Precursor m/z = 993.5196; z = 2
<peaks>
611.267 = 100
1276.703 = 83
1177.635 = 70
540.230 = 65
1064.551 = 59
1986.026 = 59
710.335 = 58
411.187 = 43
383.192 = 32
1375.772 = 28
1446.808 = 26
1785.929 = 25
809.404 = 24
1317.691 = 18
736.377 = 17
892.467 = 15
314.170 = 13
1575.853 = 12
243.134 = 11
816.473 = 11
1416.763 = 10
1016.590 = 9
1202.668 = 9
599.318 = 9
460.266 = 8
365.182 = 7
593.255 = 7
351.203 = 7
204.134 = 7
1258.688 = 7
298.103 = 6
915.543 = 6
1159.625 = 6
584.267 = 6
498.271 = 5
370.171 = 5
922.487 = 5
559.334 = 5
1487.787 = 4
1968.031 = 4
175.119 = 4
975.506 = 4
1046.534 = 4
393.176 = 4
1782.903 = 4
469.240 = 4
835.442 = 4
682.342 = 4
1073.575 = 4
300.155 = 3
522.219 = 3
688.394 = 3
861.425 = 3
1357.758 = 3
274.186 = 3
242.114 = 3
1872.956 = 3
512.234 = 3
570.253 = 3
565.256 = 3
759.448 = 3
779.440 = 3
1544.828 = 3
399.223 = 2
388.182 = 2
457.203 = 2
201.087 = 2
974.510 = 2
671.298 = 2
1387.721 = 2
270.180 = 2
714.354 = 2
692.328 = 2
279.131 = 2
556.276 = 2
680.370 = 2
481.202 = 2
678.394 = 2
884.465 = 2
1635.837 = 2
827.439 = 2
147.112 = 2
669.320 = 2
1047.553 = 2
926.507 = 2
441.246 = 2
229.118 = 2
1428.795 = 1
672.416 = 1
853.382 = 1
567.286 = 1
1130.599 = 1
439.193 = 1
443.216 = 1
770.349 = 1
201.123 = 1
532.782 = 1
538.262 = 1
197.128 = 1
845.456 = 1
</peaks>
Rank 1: Q(-nh3)GEIEAVVIATGVHTFFGK
Assignment confidence: 65%
Also possible: Q(-nh3)GELEAVVIATGVHTFFGK (confidence 5%); another sequence or form (confidence 30%)
These differ only by I and L, which have the same mass.
Measured neutral mass: 1985.025 Da
Fragment annotation under the best match: b6 at 611.27 | y12 at 1276.70 | y11 at 1177.64 | b5 at 540.23 | y10 at 1064.55 | p at 1986.03 | b7 at 710.34 | b4 at 411.19 | a4 at 383.19 | y13 at 1375.77 | y14 at 1446.81 | b8 at 809.40 | y6 at 736.38 | y8 at 892.47 | internal IEA at 314.17 | y15 at 1575.85 | internal EI at 243.13 | y5 at 599.32 | b6-H2O at 593.26 | y3 at 351.20 | y2 at 204.13 | y12-H2O at 1258.69 | b3 at 298.10 | y11-H2O at 1159.63 | y4 at 498.27 | b9 at 922.49 | b10-H2O at 975.51 | y10-H2O at 1046.53 | b4-H2O at 393.18 | b17 at 1782.90 | y7 at 835.44 | a7 at 682.34 | internal GEI at 300.16 | b5-H2O at 522.22 | y13++ at 688.39 | y13-H2O at 1357.76 | a5 at 512.23 | internal EAVV at 399.22 | internal EA at 201.09 | b14 at 1387.72 | internal AVV at 270.18 | b7-H2O at 692.33 | b16 at 1635.84 | y1 at 147.11 | y14-H2O at 1428.80 | internal EIEA at 443.22 | y10++ at 532.78

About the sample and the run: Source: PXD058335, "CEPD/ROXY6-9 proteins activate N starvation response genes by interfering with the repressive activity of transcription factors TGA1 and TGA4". The material is from Arabidopsis thaliana. The sample: strain: Col-0; material: root; treatment: biotin 150 µM, 1 h; extract: streptavidin pull-down of biotinylated proteins. Cleaved with trypsin. Tandem mass spectra were obtained on Q Exactive HF. These are deconvoluted peaks, so an ion of higher charge, the precursor included, can appear at its 1+ m/z.